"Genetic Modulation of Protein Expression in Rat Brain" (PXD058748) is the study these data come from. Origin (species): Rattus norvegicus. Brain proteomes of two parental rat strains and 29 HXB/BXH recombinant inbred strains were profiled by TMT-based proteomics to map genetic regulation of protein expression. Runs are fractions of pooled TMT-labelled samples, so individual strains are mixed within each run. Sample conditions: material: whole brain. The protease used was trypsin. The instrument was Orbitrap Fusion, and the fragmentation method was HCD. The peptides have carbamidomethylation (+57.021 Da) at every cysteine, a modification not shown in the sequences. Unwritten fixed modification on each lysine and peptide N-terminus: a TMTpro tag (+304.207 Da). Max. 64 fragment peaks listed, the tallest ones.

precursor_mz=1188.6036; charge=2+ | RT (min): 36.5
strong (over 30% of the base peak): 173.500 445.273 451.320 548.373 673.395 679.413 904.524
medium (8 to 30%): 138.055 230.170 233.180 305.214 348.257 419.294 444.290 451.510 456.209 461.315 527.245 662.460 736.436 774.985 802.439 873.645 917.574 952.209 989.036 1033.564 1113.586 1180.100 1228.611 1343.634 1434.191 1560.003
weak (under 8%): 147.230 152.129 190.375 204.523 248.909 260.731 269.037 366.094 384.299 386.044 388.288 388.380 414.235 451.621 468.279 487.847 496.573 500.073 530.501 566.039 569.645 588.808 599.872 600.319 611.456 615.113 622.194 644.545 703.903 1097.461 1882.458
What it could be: {"RPDEVPDDDEPAGPMK": "confident"}
Modifications: only the fixed ones | Molecular formula: C89[13C]14H164N22[15N]4O35S | Intensity explained: 33% | Neutral mass: 2375.193 Da | Residues the ladder does not order: P2-D3, V5-D7, P11-A12, P14-M15
Matched peaks:
* 451.32 = y1
* 673.40 = b3
* 904.52 = y6
* 679.41 = y3
* 305.21 = whole tag
* 1228.61 = b8
* 736.44 = y4
* 461.32 = b1
* 802.44 = b4
* 1113.59 = b7
* 1343.63 = b9
* 1033.56 = y7
* 1180.10 = parent-NH3(2+)